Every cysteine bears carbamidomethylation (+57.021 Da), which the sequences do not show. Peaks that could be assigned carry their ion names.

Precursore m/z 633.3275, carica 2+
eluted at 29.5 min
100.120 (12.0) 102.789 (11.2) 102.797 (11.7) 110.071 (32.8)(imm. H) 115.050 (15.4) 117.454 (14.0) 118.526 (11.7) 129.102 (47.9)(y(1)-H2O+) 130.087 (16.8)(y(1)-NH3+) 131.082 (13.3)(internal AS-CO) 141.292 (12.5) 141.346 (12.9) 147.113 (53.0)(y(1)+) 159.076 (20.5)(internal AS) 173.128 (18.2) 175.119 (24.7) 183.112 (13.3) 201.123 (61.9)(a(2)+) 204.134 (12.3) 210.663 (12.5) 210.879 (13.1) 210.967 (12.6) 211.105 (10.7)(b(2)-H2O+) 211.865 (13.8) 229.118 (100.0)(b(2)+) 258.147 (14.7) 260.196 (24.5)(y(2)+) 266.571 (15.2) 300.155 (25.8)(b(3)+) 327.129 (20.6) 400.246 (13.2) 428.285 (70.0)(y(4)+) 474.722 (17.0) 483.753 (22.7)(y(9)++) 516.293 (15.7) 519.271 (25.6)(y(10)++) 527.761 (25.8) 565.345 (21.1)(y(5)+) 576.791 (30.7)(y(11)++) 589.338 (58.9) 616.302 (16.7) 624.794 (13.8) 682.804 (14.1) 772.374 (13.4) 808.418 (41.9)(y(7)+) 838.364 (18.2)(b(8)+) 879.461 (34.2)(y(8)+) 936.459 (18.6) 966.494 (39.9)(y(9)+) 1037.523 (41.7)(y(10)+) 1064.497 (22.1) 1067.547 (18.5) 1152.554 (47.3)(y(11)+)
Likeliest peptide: IDASANEHPALK, probability 0.99
Modifications: none | Matched intensity: 61% | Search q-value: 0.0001 | Measured neutral mass: 1264.640 Da | Residues the ladder does not order: N6-E7, P9-A10

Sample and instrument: The sample originates from Marchantia polymorpha. The study compares Marchantia polymorpha knock-down mutants of the FERONIA homolog (Mpfer-1) and the MARIS homolog (Mpmri-1) with wild-type Tak-1 and Tak-2 by transcriptomics and proteomics. It asks how these cell wall integrity components regulate defense and abscisic acid responses. The sample: run type: fraction series; material: thallus with rhizoids; pooled conditions: Tak-1, Tak-2, Mpfer-1, Mpmri-1; extract: strong cation exchange fractionation; fraction: SCX fraction 7. Peptides were produced with trypsin as the protease. Instrument = Q Exactive Plus; fragmentation = HCD.